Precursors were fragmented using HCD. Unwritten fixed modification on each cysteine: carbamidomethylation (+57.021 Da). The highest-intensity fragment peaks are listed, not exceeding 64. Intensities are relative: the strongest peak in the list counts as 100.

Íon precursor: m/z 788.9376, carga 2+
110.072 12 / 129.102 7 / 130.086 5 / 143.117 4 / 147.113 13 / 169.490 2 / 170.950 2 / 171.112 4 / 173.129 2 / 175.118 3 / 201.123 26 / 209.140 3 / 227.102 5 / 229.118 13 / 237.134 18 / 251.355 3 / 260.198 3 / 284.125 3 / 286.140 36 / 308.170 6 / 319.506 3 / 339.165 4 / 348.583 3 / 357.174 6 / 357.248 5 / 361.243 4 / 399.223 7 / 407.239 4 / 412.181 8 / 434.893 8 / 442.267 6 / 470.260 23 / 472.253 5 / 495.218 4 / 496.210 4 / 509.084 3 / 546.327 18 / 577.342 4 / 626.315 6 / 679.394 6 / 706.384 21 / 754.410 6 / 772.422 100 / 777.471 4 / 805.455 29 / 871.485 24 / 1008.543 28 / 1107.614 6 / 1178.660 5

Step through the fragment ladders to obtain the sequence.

The precursor sits at m/z 788.9376 with charge 2+, so the neutral mass is 1575.861 Da.

The y series is read from the C-terminus and starts from water plus a proton (19.018):
y1 147.113: +128.095 = K
y2 260.198: +113.085 = L/I
y3 361.243: +101.045 = T
y5 546.327: +185.084 = a gap that may be A + N, or G + Q (this step gives no order)
y7 772.422: +226.095 = a gap that may be E + P (this step gives no order)
y8 871.485: +99.063 = V
y9 1008.543: +137.058 = H
y10 1107.614: +99.071 = V
y11 1178.660: +71.046 = A
What is left from the last y ion to MH+: 398.21 = an unread stretch

For the b series, read from the N-terminus and start from a proton (1.007):
b2 229.118: +228.111 = a gap that may be D + L/I, or E + V, or M + P (this step gives no order)
b3 286.140: +57.022 = G
b4 399.223: +113.083 = L/I
b5 470.260: +71.037 = A
b7 706.384: +236.124 = a gap that may be H + V (this step gives no order)
b8 805.455: +99.071 = V

Reading, N- to C-terminus: <228.111>GLAVHV<226.095><185.084>TLK (unresolved stretches are given as masses). L = Leu or Ile.

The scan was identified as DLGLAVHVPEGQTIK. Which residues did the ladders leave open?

Gap 228.111 -> DL (228.111)
Gap 226.095 -> PE (226.095)
Gap 185.084 -> GQ (185.080)
The peptide's calculated mass is 1575.862 Da.

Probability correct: 0.99
Peak assignments: H immonium = 110.072, y1-H2O+ = 129.102, y1-NH3+ = 130.086, internal LG-CO = 143.117, y1+ = 147.113, internal LG = 171.112, a2+ = 201.123, internal VH-CO = 209.140, internal PE = 227.102, b2+ = 229.118, internal VH = 237.134, y2+ = 260.198, internal PEG = 284.125, b3+ = 286.140, internal AVH = 308.170, y3+ = 361.243, b4+ = 399.223, internal AVHV = 407.239, internal PEGQ = 412.181, a5+ = 442.267, b5+ = 470.260, y5+ = 546.327, internal PEGQTI = 626.315, b7+ = 706.384, y7-H2O+ = 754.410, y7+ = 772.422, b8+ = 805.455, y8+ = 871.485, y9+ = 1008.543, y10+ = 1107.614, y11+ = 1178.660